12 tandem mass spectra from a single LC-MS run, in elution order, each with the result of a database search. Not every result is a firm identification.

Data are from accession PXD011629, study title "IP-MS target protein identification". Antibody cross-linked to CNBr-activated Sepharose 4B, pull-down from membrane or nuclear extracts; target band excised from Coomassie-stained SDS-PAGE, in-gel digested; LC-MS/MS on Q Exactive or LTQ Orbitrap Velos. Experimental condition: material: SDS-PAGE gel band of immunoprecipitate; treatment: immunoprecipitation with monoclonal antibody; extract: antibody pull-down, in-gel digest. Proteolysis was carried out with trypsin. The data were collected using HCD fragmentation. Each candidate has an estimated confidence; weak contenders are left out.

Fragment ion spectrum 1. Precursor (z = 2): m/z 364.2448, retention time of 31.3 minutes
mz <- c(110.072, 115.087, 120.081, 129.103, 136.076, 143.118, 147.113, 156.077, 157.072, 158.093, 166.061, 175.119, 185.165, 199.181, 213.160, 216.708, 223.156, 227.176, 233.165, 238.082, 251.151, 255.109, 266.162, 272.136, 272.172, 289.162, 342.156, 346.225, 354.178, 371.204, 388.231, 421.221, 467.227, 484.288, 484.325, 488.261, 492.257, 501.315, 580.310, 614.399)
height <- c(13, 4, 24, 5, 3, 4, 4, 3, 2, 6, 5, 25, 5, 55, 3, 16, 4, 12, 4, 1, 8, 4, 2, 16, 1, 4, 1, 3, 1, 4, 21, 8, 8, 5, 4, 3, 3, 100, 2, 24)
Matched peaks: 175.119 = y1 | 289.162 = y3 | 388.231 = y4 | 501.315 = y5 | 614.399 = y6 | 227.176 = b2 | 158.093 = y1-17 | 272.136 = y3-17 | 371.204 = y4-17 | 484.288 = y5-17 | 199.181 = a2 | 185.165 = internal LV-28 | 213.160 = internal LV
Shortlist:
* ILLVGGR [0.50]
* LLLVGGR [0.50]
These differ only by I and L, which have the same mass.
Observed mass: 726.475 Da

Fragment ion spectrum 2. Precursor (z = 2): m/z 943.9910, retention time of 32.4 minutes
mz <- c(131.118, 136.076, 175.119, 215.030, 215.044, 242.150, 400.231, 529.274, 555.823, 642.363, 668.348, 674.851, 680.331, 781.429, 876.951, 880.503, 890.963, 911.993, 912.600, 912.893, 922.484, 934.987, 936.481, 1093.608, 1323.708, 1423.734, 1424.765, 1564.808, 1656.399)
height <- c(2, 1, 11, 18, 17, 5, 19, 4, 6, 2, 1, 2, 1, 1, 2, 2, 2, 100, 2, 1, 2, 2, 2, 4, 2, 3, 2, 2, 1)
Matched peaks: 175.119 = y1 | 400.231 = y3 | 529.274 = y4 | 555.823 = y10(2+) | 242.150 = b2 | 668.348 = y5-17 | 781.429 = y6-17 | 880.503 = y7-17 | 1093.608 = y10-17 | 1323.708 = y12-17 | 911.993 = precursor-64(2+) | 934.987 = precursor-18(2+)
Shortlist:
* LQSAM[Oxidation]TEGGVVLREPQR [0.90]
Chemical formula: C78H135N25O27S
Calculated monoisotopic mass: 1885.9680 Da
Precursor error: -0.3 ppm
Share of listed intensity explained: 72%
Bonds covered: 5 of 16
Observed mass: 1885.967 Da
Order taken from the database: L1-Q2, S3-E7, G8-R13, P15-Q16

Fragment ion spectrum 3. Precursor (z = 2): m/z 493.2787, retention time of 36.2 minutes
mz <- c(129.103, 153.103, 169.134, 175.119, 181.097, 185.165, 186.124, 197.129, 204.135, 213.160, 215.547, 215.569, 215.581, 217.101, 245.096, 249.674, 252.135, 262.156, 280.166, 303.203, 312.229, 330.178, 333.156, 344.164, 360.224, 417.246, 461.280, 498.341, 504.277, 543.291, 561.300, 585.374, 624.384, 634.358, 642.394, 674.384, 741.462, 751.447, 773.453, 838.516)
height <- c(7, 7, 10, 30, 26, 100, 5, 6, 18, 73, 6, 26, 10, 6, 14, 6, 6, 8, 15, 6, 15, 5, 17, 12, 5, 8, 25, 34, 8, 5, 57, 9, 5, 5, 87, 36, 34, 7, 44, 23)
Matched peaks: 175.119 = y1 | 498.341 = y4 | 249.674 = y4(2+) | 585.374 = y5 | 642.394 = y6 | 741.462 = y7 | 838.516 = y8 | 245.096 = b2 | 344.164 = b3 | 624.384 = y6-18 | 181.097 = b2-64 | 280.166 = b3-64 | 634.358 = b7-64 | 217.101 = a2 | 461.280 = precursor-64(2+)
Shortlist:
* M[Oxidation]PVGSPLLR [0.99]
Chemical formula: C43H76N12O12S
Calculated monoisotopic mass: 984.5426 Da
Precursor error: +0.2 ppm
Share of listed intensity explained: 40%
Bonds covered: 6 of 8
Observed mass: 984.543 Da
Order taken from the database: P6-L8
Likely interfering peptide: LVVLGSGGVGK [z=2] - 204.135 = y2 | 213.160 = b2 | 303.203 = y3 | 312.229 = b3 | 360.224 = y4 | 417.246 = y5 | 504.277 = y6 | 561.300 = y7 | 674.384 = y8 | 773.453 = y9

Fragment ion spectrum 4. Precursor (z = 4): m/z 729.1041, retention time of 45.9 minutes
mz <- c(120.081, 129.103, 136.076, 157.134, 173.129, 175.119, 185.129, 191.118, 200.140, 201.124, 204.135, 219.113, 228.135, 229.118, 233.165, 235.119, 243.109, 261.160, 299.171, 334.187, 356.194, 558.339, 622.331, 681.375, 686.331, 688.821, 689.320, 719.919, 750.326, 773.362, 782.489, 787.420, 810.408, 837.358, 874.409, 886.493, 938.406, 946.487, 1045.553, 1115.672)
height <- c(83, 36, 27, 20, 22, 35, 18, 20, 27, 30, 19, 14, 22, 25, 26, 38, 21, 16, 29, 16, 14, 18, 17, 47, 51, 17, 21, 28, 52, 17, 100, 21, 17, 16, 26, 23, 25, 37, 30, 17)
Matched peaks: 175.119 = y1 | 750.326 = y6 | 837.358 = y7 | 938.406 = y8 | 219.113 = b2 | 686.331 = y6-64 | 773.362 = y7-64 | 874.409 = y8-64 | 688.821 = b14-18(2+) | 191.118 = a2 | 356.194 = internal LNQ | 120.081 = imm. F | 689.320 = b14-18(2+) 13C
Shortlist:
* FAGQNQHPSGATPTLNQLLTSPSPM[Oxidation]M[Oxidation]R [0.60]
Observed mass: 2912.387 Da

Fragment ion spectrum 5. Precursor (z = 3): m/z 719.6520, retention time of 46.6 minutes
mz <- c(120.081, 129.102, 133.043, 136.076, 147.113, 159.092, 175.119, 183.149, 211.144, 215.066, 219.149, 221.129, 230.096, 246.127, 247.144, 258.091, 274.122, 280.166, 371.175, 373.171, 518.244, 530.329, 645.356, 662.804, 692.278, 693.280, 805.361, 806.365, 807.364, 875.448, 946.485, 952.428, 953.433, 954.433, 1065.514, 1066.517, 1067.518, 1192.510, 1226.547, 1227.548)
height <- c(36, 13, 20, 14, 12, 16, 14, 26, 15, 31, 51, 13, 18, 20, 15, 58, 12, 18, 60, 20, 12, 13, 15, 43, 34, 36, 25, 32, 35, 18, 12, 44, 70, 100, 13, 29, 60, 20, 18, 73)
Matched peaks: 147.113 = y1 | 530.329 = y5 | 645.356 = y6 | 875.448 = y8 | 946.485 = y9 | 129.102 = y1-18 | 133.043 = imm. C(cam) | 136.076 = imm. Y | 159.092 = imm. W
Shortlist:
* EDSGLYWC[Carbamidomethyl]EAATEDGNVLK [0.90]
Chemical formula: C92H137N23O35S
Calculated monoisotopic mass: 2155.9368 Da
Precursor error: -1.2 ppm
Share of listed intensity explained: 11%
Bonds covered: 5 of 18
Observed mass: 2155.934 Da
Order taken from the database: E1-A10, T12-E13, G15-L18
Likely interfering peptide: LPC[Carbamidomethyl]IFIC[Carbamidomethyl]ENNR [z=2] - 175.119 = y1 | 211.144 = b2 | 371.175 = b3 | 692.278 = y5 | 805.361 = y6 | 952.428 = y7 | 1065.514 = y8

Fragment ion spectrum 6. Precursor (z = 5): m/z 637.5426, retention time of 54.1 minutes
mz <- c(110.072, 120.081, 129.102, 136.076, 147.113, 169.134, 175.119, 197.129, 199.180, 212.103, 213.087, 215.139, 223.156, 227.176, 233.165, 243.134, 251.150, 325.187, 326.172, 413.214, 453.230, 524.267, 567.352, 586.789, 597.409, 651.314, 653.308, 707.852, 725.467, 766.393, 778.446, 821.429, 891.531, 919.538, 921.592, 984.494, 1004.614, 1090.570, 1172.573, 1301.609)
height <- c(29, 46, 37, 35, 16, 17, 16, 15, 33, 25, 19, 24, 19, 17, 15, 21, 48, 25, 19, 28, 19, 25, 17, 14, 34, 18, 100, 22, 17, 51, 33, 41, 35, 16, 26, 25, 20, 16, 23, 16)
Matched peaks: 147.113 = y1 | 413.214 = y3 | 821.429 = y7 | 984.494 = y8 | 1172.573 = y10 | 586.789 = y10(2+) | 1301.609 = y11 | 651.314 = y11(2+) | 707.852 = y12(2+) | 251.150 = b2 | 453.230 = b4 | 524.267 = b5 | 653.308 = b6 | 766.393 = b7 | 1090.570 = b10 | 129.102 = y1-18 | 223.156 = a2 | 199.180 = internal IL-28 | 212.103 = internal PN | 213.087 = internal PD | 215.139 = internal EI-28 | 227.176 = internal IL | 243.134 = internal EI | 325.187 = internal IPN | 326.172 = internal PDI | 110.072 = imm. H | 136.076 = imm. Y
Shortlist:
* HLMAAEIPNIKPDILIIESTYGTHIHEK [0.90]
Chemical formula: C144H231N37O42S
Calculated monoisotopic mass: 3182.6798 Da
Precursor error: -1.0 ppm
Share of listed intensity explained: 71%
Bonds covered: 13 of 27
Observed mass: 3182.677 Da
Order taken from the database: H1-L2, M3-A4, P8-I10, K11-I16, S19-T20, G22-I25, H26-E27

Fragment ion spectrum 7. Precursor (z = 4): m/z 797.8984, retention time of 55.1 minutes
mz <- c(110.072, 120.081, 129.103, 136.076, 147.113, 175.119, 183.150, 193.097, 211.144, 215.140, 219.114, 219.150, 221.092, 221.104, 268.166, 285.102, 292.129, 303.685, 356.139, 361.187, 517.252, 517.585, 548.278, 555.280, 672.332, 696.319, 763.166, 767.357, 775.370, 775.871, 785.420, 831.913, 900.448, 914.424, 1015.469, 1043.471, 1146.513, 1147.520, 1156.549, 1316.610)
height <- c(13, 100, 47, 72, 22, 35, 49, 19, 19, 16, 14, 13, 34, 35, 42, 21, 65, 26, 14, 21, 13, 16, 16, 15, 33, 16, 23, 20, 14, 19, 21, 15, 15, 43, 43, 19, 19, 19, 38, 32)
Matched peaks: 147.113 = y1 | 672.332 = y5 | 785.420 = y6 | 900.448 = y7 | 1015.469 = y8 | 1146.513 = y9 | 1316.610 = y11 | 285.102 = b2 | 356.139 = b3 | 775.370 = b14(2+) | 517.252 = b14(3+) | 831.913 = b15(2+) | 129.103 = y1-18 | 221.104 = b2-64 | 268.166 = internal PLG | 110.072 = imm. H | 120.081 = imm. F | 136.076 = imm. Y | 517.585 = b14(3+) 13C | 775.871 = b14(2+) 13C | 1147.520 = y9 13C
Shortlist:
* M[Oxidation]HAAYIRPGGVHQDLPLGLMDDIYQFSK [0.90]
Chemical formula: C143H218N38O41S2
Calculated monoisotopic mass: 3187.5583 Da
Precursor error: +1.9 ppm
Share of listed intensity explained: 55%
Bonds covered: 11 of 27
Observed mass: 3187.564 Da
Order taken from the database: M1-H2, A4-D14, P16-L17, G18-L19, Y24-S27

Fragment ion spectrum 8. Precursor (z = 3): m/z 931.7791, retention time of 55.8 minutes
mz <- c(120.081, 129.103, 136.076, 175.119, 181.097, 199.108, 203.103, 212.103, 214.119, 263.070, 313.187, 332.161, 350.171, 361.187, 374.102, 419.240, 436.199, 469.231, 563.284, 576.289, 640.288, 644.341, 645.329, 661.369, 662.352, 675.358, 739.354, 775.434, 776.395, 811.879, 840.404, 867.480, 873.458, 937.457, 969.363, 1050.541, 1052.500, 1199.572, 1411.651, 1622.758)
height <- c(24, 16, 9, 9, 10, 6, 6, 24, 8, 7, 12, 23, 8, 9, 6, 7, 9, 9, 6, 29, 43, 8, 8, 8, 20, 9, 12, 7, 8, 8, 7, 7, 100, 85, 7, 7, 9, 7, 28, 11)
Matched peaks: 175.119 = y1 | 436.199 = y3 | 640.288 = y5 | 739.354 = y6 | 840.404 = y7 | 937.457 = y8 | 469.231 = y8(2+) | 1050.541 = y9 | 203.103 = b2 | 350.171 = b3 | 563.284 = b5 | 662.352 = b6 | 775.434 = b7 | 576.289 = y5-64 | 675.358 = y6-64 | 873.458 = y8-64 | 332.161 = b3-18 | 644.341 = b6-18 | 645.329 = b6-17 | 181.097 = internal PT-18 | 199.108 = internal PT | 214.119 = internal VN | 263.070 = internal DM[Oxidation] | 313.187 = internal VNV | 361.187 = internal FVN | 120.081 = imm. F
Shortlist:
* TTFVNVIASGQFSEDM[Oxidation]IPTVGFNM[Oxidation]R [0.99]
Chemical formula: C122H189N31O40S2
Calculated monoisotopic mass: 2792.3150 Da
Precursor error: +0.2 ppm
Share of listed intensity explained: 76%
Bonds covered: 12 of 24
Observed mass: 2792.315 Da
Order taken from the database: V4-N5, A8-M16, G21-F22, N23-M24
Likely interfering peptide: KIPNPDFFEDLEPFR [z=2] - 419.240 = y3 | 661.369 = y5 | 776.395 = y6 | 1052.500 = y8 | 1199.572 = y9 | 1411.651 = y11 | 1622.758 = y13

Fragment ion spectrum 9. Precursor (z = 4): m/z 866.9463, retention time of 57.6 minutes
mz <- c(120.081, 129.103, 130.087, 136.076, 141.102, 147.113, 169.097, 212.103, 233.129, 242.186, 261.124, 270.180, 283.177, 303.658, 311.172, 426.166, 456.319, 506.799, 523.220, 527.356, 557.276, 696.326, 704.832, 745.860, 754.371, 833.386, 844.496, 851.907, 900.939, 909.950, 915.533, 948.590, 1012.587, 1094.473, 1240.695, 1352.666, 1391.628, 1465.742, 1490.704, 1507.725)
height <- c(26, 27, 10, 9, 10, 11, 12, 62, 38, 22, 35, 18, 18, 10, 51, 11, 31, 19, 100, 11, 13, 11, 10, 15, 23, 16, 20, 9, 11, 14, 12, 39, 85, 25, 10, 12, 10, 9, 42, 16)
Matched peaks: 147.113 = y1 | 456.319 = y4 | 527.356 = y5 | 844.496 = y8 | 915.533 = y9 | 1012.587 = y10 | 506.799 = y10(2+) | 1240.695 = y12 | 704.832 = b13(2+) | 1507.725 = b14 | 754.371 = b14(2+) | 129.103 = y1-18 | 130.087 = y1-17 | 948.590 = y10-64 | 1094.473 = b10-17 | 1391.628 = b13-17 | 696.326 = b13-17(2+) | 1490.704 = b14-17 | 745.860 = b14-17(2+) | 900.939 = b17-17(2+) | 141.102 = internal PA-28 | 169.097 = internal PA | 212.103 = internal PN | 233.129 = internal PY-28 | 261.124 = internal PY | 311.172 = internal VPN | 426.166 = internal YFD | 523.220 = internal PYFD | 557.276 = internal PAGLM[Oxidation]A | 120.081 = imm. F | 136.076 = imm. Y
Shortlist:
* QGPPHINHDDPSLVPNVPYFDLPAGLM[Oxidation]APLVK [0.90]
Chemical formula: C159H242N40O45S
Calculated monoisotopic mass: 3463.7598 Da
Precursor error: -1.1 ppm
Share of listed intensity explained: 86%
Bonds covered: 9 of 31
Observed mass: 3463.756 Da
Order taken from the database: Q1-L13, P15-F20, D21-L22, G25-M27, P29-V31

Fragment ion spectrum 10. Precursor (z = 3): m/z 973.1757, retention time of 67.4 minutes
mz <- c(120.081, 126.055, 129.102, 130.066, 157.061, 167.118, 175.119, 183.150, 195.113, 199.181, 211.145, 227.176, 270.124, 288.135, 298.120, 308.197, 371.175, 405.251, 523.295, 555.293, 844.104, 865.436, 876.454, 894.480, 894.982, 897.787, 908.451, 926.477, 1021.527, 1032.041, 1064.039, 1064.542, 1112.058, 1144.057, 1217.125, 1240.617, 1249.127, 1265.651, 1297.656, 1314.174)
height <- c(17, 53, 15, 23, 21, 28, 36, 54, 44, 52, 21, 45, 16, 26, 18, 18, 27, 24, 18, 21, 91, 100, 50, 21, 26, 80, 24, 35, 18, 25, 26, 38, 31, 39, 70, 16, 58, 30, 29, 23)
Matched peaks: 175.119 = y1 | 555.293 = y8(2+) | 926.477 = y15(2+) | 1064.039 = y17(2+) | 1144.057 = y18(2+) | 1249.127 = y20(2+) | 1297.656 = y21(2+) | 865.436 = y21(3+) | 897.787 = y22(3+) | 227.176 = b2 | 523.295 = y8-64(2+) | 894.480 = y15-64(2+) | 1032.041 = y17-64(2+) | 1112.058 = y18-64(2+) | 1217.125 = y20-64(2+) | 1240.617 = y20-17(2+) | 1265.651 = y21-64(2+) | 199.181 = a2 | 308.197 = internal LPP | 371.175 = internal PIC[Carbamidomethyl] | 405.251 = internal LPPP | 120.081 = imm. F | 894.982 = y15-64(2+) 13C | 1064.542 = y17(2+) 13C
Shortlist:
* LLPPPIC[Carbamidomethyl]FQGPFVQVDELM[Oxidation]EIFRR [0.90]
Chemical formula: C135H209N33O35S2
Calculated monoisotopic mass: 2916.5030 Da
Precursor error: +0.8 ppm
Share of listed intensity explained: 63%
Bonds covered: 8 of 23
Observed mass: 2916.505 Da
Order taken from the database: P5-I6, F8-Q9, G10-D16, E17-R23

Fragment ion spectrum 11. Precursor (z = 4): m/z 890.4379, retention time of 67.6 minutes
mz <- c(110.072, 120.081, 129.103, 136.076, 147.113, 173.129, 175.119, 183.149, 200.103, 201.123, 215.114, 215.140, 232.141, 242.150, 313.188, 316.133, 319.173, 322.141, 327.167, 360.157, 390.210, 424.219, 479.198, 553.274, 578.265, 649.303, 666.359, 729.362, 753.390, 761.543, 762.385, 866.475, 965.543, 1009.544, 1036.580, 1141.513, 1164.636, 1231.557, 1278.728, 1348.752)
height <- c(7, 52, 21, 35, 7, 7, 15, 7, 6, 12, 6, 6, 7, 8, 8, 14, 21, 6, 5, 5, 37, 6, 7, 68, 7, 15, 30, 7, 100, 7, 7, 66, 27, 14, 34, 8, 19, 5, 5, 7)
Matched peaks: 175.119 = y1 | 232.141 = y2 | 319.173 = y3 | 390.210 = y4 | 553.274 = y5 | 666.359 = y6 | 753.390 = y7 | 866.475 = y8 | 965.543 = y9 | 1036.580 = y10 | 1164.636 = y11 | 1141.513 = b19(2+) | 215.114 = y2-17 | 173.129 = internal SI-28 | 200.103 = internal QA | 201.123 = internal SI | 242.150 = internal QI | 313.188 = internal IQA | 322.141 = internal YAS | 649.303 = internal PAMYVS | 120.081 = imm. F | 136.076 = imm. Y
Shortlist:
* EKMTQIMFETFSC[Carbamidomethyl]PAMYVSIQAVLSLYASGR [0.90]
Chemical formula: C158H248N38O47S4
Calculated monoisotopic mass: 3557.7067 Da
Precursor error: +4.4 ppm
Share of listed intensity explained: 80%
Bonds covered: 12 of 30
Observed mass: 3557.722 Da
Order taken from the database: E1-S19

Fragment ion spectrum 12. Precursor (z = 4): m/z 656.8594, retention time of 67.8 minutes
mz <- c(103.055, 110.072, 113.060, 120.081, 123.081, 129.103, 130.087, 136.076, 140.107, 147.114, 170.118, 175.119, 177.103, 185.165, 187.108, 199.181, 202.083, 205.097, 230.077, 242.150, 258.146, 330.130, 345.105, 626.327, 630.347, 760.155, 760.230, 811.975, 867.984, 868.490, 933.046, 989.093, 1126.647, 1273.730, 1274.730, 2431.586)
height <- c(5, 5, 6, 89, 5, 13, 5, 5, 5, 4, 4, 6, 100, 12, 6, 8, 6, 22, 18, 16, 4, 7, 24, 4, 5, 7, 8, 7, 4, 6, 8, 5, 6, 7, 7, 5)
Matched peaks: 147.114 = y1 | 630.347 = y5 | 1126.647 = y9 | 1273.730 = y10 | 811.975 = y13(2+) | 989.093 = y16(2+) | 205.097 = b2 | 129.103 = y1-18 | 130.087 = y1-17 | 258.146 = y2-18 | 177.103 = a2 | 202.083 = internal ND-28 | 230.077 = internal ND | 242.150 = internal LQ | 330.130 = internal DDV | 345.105 = internal NDD | 110.072 = imm. H | 120.081 = imm. F | 1274.730 = y10 13C
Shortlist:
* GFNDDVLLQIVHFLLNRPKEEK [0.90]
Chemical formula: C120H190N32O34
Calculated monoisotopic mass: 2623.4122 Da
Precursor error: -1.4 ppm
Share of listed intensity explained: 77%
Bonds covered: 7 of 21
Observed mass: 2623.408 Da
Order taken from the database: G1-F2, N3-V6, L7-Q9, I10-H12, L14-R17, P18-E21